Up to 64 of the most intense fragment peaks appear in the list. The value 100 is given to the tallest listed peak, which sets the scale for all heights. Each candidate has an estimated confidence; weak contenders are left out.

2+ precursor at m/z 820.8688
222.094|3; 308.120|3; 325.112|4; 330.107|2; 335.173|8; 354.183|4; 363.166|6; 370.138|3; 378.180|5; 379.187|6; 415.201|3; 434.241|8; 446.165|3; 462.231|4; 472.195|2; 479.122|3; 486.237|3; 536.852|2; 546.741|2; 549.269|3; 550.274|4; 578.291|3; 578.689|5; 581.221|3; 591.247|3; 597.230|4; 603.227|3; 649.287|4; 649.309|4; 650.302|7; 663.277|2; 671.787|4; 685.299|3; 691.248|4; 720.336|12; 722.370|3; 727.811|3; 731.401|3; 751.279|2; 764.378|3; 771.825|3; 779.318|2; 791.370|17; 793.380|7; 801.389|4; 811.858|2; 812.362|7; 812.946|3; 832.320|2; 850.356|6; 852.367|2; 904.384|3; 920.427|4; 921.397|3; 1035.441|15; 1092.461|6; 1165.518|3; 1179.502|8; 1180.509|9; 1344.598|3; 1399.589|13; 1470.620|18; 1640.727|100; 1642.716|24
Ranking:
1. VAAGYSGN[Deamidated]EAAAEAC[Carbamidomethyl]AK 0.98
Modified residues: deamidation on N8 and carbamidomethylation on C15; Molecular formula: C67H105N19O27S; Calculated monoisotopic mass: 1639.7148 Da; Mass error: +5.0 ppm; Matched intensity: 62%; Observed mass: 1639.723 Da; Order taken from the database: V1-A2, A12-A14, C15-K17
Annotated peaks:
1640.727: precursor
1470.620: y15
791.370: y8
1035.441: y10
1399.589: y14
720.336: y7
1180.509: y12 13C
434.241: a5
1179.502: y12
812.362: precursor-NH3++
363.166: int AAGY
850.356: b9
1092.461: y11
378.180: y3
920.427: y9
649.287: y6
671.787: y13++
462.231: b5
549.269: b6
921.397: b10
904.384: b10-NH3
546.741: y11++
663.277: y13-NH3++
811.858: precursor-H2O++

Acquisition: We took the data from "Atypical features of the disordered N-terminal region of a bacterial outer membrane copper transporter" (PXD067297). organism=Caulobacter vibrioides NA1000. The sample: strain: NA1000; medium: PYE. Proteins were proteolysed with trypsin. What were the spectra measured on? timsTOF Pro.